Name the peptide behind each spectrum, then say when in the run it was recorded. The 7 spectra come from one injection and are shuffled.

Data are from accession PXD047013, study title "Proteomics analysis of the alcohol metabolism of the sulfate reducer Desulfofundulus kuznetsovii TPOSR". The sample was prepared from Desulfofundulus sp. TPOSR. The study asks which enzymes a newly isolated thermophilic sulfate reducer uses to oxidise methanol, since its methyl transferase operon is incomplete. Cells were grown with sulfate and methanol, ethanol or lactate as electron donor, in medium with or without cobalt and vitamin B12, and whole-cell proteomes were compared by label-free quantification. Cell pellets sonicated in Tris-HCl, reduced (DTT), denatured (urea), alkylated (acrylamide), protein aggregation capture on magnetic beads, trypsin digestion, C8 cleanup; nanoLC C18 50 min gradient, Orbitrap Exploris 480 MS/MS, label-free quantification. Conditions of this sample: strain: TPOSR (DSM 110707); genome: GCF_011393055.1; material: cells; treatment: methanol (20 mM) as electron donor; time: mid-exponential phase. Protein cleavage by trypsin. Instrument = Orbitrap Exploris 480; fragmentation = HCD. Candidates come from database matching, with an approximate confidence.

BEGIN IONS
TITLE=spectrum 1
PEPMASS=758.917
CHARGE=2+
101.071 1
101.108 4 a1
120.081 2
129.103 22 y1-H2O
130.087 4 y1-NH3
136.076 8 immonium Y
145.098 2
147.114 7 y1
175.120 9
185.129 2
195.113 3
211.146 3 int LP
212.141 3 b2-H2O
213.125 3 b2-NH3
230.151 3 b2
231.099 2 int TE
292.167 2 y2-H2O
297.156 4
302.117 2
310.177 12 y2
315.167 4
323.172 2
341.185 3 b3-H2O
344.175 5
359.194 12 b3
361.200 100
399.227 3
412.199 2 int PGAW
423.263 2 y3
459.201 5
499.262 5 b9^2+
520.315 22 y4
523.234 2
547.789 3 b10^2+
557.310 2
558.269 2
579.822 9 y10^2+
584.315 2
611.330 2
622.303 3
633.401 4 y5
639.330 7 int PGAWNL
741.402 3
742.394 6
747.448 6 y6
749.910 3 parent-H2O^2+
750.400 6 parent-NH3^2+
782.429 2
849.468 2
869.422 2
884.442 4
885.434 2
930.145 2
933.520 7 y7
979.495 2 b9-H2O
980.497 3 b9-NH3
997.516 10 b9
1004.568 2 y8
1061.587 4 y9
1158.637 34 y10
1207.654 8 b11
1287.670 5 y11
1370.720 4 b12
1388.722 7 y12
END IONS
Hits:
- KTEPGAWNLPLYK: 0.99
Elution time: 28.7 minutes

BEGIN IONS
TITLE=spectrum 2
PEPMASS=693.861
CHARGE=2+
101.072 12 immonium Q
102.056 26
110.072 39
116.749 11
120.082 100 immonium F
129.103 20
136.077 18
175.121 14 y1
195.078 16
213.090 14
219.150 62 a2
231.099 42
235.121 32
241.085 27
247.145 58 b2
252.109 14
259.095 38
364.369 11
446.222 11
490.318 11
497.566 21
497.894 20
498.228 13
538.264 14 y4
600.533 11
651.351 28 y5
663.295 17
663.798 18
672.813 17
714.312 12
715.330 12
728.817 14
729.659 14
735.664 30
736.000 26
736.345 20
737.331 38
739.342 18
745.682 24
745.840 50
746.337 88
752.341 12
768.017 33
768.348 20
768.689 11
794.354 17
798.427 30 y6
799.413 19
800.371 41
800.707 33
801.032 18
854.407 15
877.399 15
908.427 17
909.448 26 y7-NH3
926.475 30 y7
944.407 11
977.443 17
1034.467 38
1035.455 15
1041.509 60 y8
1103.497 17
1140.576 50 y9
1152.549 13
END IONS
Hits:
- VFVDQFLDFTR: 0.99
Elution time: 43.5 minutes

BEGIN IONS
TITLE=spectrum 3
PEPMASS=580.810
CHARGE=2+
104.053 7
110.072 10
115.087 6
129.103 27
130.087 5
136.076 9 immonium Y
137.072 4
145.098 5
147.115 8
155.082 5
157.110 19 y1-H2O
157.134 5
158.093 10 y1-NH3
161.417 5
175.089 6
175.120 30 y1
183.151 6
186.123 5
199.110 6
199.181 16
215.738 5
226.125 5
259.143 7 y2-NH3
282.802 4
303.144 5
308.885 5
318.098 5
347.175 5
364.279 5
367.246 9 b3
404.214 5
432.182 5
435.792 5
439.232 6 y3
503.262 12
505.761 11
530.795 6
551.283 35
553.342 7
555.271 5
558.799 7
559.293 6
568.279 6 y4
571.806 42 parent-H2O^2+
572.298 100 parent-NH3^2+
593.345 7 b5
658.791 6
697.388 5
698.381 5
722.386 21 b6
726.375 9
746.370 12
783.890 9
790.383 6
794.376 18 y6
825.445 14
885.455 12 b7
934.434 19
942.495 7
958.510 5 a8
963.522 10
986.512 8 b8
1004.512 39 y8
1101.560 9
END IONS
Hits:
- RPIPEEYTR: 0.99
Elution time: 12.6 minutes

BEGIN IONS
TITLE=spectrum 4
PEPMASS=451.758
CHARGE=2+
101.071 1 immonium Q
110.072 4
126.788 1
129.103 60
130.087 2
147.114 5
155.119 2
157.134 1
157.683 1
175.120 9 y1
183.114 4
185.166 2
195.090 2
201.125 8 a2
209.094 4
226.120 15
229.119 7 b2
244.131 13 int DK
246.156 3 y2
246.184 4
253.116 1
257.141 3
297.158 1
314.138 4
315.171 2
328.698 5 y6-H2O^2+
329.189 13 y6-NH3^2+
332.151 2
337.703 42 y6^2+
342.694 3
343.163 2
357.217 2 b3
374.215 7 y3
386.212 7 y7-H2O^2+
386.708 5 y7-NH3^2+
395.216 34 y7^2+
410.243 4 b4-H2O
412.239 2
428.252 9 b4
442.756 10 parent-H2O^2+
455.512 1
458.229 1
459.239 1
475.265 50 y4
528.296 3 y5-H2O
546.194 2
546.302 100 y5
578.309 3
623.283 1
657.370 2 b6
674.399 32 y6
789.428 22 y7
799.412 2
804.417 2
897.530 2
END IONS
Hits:
- LDKATQAR: 0.99
Elution time: 8.7 minutes

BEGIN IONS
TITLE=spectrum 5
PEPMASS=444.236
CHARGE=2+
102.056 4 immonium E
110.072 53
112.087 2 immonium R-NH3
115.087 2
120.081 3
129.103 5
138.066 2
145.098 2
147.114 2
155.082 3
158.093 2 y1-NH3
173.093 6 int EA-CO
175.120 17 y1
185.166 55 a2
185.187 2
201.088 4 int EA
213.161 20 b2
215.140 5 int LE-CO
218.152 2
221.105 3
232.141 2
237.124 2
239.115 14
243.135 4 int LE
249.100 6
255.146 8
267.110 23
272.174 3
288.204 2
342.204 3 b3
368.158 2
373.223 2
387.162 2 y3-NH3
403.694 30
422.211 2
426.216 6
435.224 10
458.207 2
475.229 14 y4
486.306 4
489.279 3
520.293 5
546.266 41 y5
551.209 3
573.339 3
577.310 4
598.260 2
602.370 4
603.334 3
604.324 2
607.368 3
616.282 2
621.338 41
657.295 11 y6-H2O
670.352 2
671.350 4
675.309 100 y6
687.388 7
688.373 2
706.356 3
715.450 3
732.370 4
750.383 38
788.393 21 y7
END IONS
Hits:
- VLEAANDR: 0.99
Elution time: 9.0 minutes

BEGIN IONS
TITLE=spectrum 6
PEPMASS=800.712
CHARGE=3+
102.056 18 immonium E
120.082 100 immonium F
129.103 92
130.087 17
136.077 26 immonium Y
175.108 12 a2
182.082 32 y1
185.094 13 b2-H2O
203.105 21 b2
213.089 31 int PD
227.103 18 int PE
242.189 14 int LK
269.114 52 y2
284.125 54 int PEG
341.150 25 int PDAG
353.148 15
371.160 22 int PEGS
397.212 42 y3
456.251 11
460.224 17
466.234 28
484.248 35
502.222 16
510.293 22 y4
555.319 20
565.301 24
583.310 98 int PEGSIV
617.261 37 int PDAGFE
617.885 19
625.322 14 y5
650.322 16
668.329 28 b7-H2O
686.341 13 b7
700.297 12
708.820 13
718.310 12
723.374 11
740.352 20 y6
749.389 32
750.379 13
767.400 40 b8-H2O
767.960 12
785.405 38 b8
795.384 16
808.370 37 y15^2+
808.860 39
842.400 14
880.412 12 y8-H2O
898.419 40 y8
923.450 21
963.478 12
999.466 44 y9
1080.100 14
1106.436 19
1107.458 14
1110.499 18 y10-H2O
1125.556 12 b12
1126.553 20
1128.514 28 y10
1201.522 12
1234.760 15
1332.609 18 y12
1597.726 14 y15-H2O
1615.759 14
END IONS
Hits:
- TTPEGSIVPDAGFETGTDDLKSY: 0.99
Elution time: 33.0 minutes

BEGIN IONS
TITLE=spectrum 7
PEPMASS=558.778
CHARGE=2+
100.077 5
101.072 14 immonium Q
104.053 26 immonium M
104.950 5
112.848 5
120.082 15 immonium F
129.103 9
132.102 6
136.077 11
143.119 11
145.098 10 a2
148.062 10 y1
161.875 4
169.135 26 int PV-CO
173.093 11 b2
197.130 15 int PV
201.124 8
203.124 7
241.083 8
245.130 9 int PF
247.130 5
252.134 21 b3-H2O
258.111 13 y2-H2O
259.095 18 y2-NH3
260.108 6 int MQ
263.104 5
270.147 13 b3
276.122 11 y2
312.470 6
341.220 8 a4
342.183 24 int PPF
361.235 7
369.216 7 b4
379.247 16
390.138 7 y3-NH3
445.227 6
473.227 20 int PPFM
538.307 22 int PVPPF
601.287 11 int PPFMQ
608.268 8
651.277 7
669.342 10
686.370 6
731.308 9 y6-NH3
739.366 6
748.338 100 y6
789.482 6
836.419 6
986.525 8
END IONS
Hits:
- ATPVPPFMQE: 0.99
Elution time: 34.2 minutes